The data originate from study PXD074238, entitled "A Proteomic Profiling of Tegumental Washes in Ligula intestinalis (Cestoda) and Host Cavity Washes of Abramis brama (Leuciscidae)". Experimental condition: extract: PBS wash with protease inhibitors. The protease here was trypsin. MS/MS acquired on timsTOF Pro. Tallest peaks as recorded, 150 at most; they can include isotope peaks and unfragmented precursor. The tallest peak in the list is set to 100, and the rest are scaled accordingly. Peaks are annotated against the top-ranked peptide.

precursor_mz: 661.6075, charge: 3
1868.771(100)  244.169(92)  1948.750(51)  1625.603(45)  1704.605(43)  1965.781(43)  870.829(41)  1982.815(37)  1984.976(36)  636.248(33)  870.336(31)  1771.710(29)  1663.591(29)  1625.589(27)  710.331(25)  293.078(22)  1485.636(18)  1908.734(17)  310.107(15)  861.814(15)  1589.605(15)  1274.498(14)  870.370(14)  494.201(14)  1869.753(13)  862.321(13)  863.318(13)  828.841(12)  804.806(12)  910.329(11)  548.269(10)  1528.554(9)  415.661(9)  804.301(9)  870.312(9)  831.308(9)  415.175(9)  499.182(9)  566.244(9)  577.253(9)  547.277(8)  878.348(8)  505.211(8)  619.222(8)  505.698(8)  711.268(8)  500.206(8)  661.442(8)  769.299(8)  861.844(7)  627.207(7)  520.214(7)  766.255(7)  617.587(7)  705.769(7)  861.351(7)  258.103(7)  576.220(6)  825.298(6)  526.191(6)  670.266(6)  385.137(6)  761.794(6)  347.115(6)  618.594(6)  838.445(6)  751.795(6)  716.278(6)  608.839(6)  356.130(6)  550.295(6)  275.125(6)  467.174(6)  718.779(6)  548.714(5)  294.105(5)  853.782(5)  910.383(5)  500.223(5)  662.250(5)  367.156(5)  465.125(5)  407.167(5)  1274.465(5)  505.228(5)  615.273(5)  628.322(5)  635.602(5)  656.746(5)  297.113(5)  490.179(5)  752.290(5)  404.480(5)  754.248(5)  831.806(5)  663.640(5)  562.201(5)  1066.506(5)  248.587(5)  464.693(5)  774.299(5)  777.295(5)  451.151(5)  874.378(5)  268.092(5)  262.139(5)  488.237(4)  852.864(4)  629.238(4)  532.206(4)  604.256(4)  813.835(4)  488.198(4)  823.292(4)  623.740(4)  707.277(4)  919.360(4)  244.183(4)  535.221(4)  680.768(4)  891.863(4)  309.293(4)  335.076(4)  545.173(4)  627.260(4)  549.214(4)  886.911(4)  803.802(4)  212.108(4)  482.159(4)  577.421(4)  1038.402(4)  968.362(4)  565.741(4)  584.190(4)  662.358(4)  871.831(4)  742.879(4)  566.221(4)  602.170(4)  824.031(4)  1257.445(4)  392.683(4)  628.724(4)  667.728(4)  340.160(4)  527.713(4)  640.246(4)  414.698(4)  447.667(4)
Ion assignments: 244.169: y2 +PK, 547.277: y5 +TSD, 710.331: y6 +Y, 870.370: y7 +C[Carbamidomethyl], 577.253: y9²⁺ +PW, 828.841: y14²⁺, 1771.710: y15 +D, 1868.771: y16 +P, 212.108: b2 +NP, 499.182: b5 +DGD, 636.248: b6 +H, 415.661: b8²⁺ +HG, 718.779: b12²⁺, 769.299: b13²⁺ +T, 870.336: b15²⁺ +SD, 520.214: y8-NH3²⁺, 310.107: b3-NH3, 482.159: b5-NH3, 619.222: b6-NH3, 910.329: b9-NH3, 548.714: b10-NH3²⁺, 628.724: b11-NH3²⁺, 803.802: b14-H2O²⁺, 804.301: b14-NH3²⁺, 861.814: b15-NH3²⁺, 1982.815: p, 385.137: internal-PDGD, 549.214: b10-NH3²⁺ isotope, 804.806: b14-NH3²⁺ isotope, 862.321: b15-NH3²⁺ isotope
Candidates:
  NPDGDHHGPWC[Carbamidomethyl]YTSDPK (99%)
Formula: C85H115N25O29S
Calculated mass: 1981.8013 Da
Mass error: -0.3 ppm
Share of listed intensity explained: 36%
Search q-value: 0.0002
Precursor neutral mass: 1981.801 Da
Residues whose order the peaks leave open: G4-D5, H7-G8, P9-W10, S14-D15, P16-K17